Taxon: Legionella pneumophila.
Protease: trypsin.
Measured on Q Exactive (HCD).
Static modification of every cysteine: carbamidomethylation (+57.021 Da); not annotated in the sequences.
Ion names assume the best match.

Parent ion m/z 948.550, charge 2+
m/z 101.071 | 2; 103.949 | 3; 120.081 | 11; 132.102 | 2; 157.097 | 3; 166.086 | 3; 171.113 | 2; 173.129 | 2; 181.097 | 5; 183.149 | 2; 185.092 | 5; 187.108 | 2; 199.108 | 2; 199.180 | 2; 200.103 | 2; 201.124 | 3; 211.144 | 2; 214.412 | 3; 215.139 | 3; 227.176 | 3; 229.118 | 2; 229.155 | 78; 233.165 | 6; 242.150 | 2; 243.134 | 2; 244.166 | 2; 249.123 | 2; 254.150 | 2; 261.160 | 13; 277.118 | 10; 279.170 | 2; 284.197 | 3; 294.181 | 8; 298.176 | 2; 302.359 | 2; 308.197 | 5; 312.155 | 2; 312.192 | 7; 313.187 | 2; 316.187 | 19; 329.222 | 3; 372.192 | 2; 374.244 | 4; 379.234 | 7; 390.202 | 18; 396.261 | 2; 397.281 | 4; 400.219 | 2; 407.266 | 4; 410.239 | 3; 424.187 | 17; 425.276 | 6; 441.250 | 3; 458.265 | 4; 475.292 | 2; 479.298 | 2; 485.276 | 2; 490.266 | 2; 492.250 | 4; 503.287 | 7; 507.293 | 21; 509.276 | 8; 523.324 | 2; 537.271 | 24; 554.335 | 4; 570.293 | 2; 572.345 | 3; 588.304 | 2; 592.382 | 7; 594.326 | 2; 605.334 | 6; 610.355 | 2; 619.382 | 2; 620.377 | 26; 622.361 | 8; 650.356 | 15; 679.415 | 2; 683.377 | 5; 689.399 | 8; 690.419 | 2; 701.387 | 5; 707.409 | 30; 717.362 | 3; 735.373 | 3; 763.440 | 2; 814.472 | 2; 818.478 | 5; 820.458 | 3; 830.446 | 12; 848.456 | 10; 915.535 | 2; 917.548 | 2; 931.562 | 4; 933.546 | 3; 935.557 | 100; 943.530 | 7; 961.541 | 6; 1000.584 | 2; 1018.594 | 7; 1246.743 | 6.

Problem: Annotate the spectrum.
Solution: 132.102 [y1 +L]; 229.155 [y2 +P]; 316.187 [y3 +S]; 935.557 [y9]; 1246.743 [y12 +PTI]; 261.160 [b2 +IF]; 390.202 [b3 +E]; 537.271 [b4 +F]; 650.356 [b5 +L]; 848.456 [b7 +PT]; 961.541 [b8 +I]; 211.144 [y2-H2O]; 298.176 [y3-H2O]; 610.355 [y6-H2O]; 917.548 [y9-H2O]; 372.192 [b3-H2O]; 830.446 [b7-H2O]; 943.530 [b8-H2O]; 233.165 [a2]; 509.276 [a4]; 622.361 [a5]; 820.458 [a7]; 933.546 [a8]; 157.097 [SP-CO internal]; 171.113 [PT-CO internal]; 173.129 [IS-CO internal]; 181.097 [PT-H2O internal]; 185.092 [SP internal]; 199.108 [PT internal]; 200.103 [AQ internal]; 201.124 [IS internal]; 215.139 [TI internal]; 242.150 [QI internal]; 249.123 [FE-CO internal]; 277.118 [FE internal]; 294.181 [LPT-H2O internal]; 308.197 [IPP internal]; 312.192 [LPT internal]; 313.187 [LAQ internal]; 379.234 [PPLA internal]; 400.219 [AQIS internal]; 410.239 [PLAQ internal]; 424.187 [FEF internal]; 425.276 [LPTI internal]; 507.293 [PPLAQ internal]; 523.324 [PLAQI internal]; 619.382 [PTIPPL internal]; 620.377 [PPLAQI internal]; 101.071 [Imm-Q]; 120.081 [Imm-F]

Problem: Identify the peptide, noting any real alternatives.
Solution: IFEFLPTIPPLAQISPL (prob. 0.99)